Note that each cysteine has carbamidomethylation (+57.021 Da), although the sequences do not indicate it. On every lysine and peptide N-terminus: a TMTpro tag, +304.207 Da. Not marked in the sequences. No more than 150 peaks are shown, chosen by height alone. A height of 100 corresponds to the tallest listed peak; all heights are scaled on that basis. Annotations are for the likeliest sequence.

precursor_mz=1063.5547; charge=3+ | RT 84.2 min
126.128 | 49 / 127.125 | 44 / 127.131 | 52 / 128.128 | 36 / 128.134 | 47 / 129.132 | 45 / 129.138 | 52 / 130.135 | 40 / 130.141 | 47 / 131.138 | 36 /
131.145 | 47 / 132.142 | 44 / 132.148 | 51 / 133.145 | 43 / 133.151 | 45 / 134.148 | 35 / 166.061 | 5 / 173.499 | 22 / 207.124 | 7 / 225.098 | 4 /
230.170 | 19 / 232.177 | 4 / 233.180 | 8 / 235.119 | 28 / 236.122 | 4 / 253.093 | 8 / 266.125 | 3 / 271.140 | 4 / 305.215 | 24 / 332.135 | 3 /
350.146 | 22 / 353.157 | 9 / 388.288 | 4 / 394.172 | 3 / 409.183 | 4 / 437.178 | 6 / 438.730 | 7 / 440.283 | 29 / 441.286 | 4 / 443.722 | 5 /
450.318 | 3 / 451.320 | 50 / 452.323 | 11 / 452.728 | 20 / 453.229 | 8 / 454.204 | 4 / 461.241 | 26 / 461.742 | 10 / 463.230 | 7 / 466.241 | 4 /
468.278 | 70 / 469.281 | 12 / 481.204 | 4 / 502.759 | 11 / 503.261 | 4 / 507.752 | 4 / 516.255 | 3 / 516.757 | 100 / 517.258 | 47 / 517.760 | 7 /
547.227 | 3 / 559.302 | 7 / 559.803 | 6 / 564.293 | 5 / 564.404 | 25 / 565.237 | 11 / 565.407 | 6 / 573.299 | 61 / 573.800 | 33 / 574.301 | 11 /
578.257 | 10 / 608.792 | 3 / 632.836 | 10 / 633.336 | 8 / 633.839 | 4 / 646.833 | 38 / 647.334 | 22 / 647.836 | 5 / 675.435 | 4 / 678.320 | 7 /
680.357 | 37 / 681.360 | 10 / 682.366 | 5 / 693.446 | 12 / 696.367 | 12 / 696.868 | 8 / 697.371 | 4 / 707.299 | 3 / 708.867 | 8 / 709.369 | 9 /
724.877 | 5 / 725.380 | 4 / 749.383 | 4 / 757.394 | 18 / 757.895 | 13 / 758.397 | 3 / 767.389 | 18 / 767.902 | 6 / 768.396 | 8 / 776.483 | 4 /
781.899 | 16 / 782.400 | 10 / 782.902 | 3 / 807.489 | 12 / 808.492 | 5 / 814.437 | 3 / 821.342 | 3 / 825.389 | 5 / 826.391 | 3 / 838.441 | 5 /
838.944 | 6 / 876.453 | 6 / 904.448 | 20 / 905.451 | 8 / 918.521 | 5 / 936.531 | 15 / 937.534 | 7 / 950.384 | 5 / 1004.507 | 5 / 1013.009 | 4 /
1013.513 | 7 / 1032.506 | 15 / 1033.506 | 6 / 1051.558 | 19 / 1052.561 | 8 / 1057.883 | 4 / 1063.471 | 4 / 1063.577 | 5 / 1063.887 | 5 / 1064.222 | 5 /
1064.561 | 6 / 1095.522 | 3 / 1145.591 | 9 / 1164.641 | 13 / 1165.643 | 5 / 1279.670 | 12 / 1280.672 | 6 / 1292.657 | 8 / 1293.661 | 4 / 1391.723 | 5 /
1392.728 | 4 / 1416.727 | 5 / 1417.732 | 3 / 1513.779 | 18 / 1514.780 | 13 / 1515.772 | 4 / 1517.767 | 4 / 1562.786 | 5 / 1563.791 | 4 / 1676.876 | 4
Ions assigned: [(126.128, "reporter ion"), (127.125, "reporter ion"), (127.131, "reporter ion"), (128.128, "reporter ion"), (128.134, "reporter ion"), (129.132, "reporter ion"), (129.138, "reporter ion"), (130.135, "reporter ion"), (130.141, "reporter ion"), (131.138, "reporter ion"), (131.145, "reporter ion"), (132.142, "reporter ion"), (132.148, "reporter ion"), (133.145, "reporter ion"), (133.151, "reporter ion"), (134.148, "reporter ion"), (207.124, "int(PH-CO)"), (225.098, "int(SH)"), (235.119, "int(PH)"), (236.122, "int(PH) M+1"), (253.093, "int(HD)"), (266.125, "int(HQ)"), (271.140, "int(VGN)"), (305.215, "tag ion"), (350.146, "int(PHD)"), (353.157, "int(SHQ)"), (437.178, "int(PDSH)"), (440.283, "a1"), (441.286, "a1 M+1"), (443.722, "b5-H2O²⁺"), (451.320, "y1"), (452.323, "y1 M+1"), (452.728, "b5²⁺"), (453.229, "b5²⁺ M+1"), (463.230, "int(LPHD)"), (466.241, "int(SHQL)"), (468.278, "b1"), (469.281, "b1 M+1"), (481.204, "int(HDID)"), (507.752, "b6-H2O²⁺"), (516.757, "b6²⁺"), (517.258, "b6²⁺ M+1"), (517.760, "b6²⁺ M+2"), (564.293, "b7-H2O²⁺"), (564.404, "y2"), (565.237, "int(PDSHQ)"), (565.407, "y2 M+1"), (573.299, "b7²⁺"), (573.800, "b7²⁺ M+1"), (574.301, "b7²⁺ M+2"), (578.257, "int(PHDID)"), (646.833, "b8²⁺"), (647.334, "b8²⁺ M+1"), (647.836, "b8²⁺ M+2"), (675.435, "y3-H2O"), (678.320, "int(PDSHQL)"), (680.357, "b3"), (681.360, "b3 M+1"), (682.366, "b3 M+2"), (693.446, "y3"), (696.367, "b9²⁺"), (696.868, "b9²⁺ M+1"), (697.371, "b9²⁺ M+2"), (707.299, "int(PHDIDE)"), (708.867, "y9²⁺"), (709.369, "y9²⁺ M+1"), (724.877, "b10²⁺"), (725.380, "b10²⁺ M+1"), (749.383, "b4-H2O"), (757.394, "y10²⁺"), (757.895, "y10²⁺ M+1"), (758.397, "y10²⁺ M+2"), (767.389, "b4"), (768.396, "b4 M+1"), (781.899, "b11²⁺"), (782.400, "b11²⁺ M+1"), (782.902, "b11²⁺ M+2"), (807.489, "y4"), (808.492, "y4 M+1"), (838.441, "b12²⁺"), (838.944, "b12²⁺ M+1"), (876.453, "a5"), (904.448, "b5"), (905.451, "b5 M+1"), (918.521, "y5-H2O"), (936.531, "y5"), (937.534, "y5 M+1"), (1004.507, "a6"), (1013.009, "b15²⁺"), (1013.513, "b15²⁺ M+1"), (1032.506, "b6"), (1033.506, "b6 M+1"), (1051.558, "y6"), (1052.561, "y6 M+1"), (1057.883, "p-NH3³⁺"), (1145.591, "b7"), (1164.641, "y7"), (1165.643, "y7 M+1"), (1279.670, "y8"), (1280.672, "y8 M+1"), (1292.657, "b8"), (1293.661, "b8 M+1"), (1391.723, "b9"), (1392.728, "b9 M+1"), (1416.727, "y9"), (1417.732, "y9 M+1"), (1513.779, "y10"), (1514.780, "y10 M+1"), (1515.772, "y10 M+2"), (1562.786, "b11"), (1563.791, "b11 M+1")]
Best hit: YPDSHQLFVGNLPHDIDENELK, probability 0.99
Modifications: only the fixed ones
Theoretical neutral mass: 3187.6435 Da
Bonds covered: 20 of 21
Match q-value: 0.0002
Neutral mass: 3187.642 Da
Order not shown by the fragments: P2-D3

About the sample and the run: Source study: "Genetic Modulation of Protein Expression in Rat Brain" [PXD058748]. The specimen is from Rattus norvegicus. Conditions of this sample: material: whole brain. enzyme=trypsin. The spectra come from Orbitrap Fusion, and fragmentation was by HCD.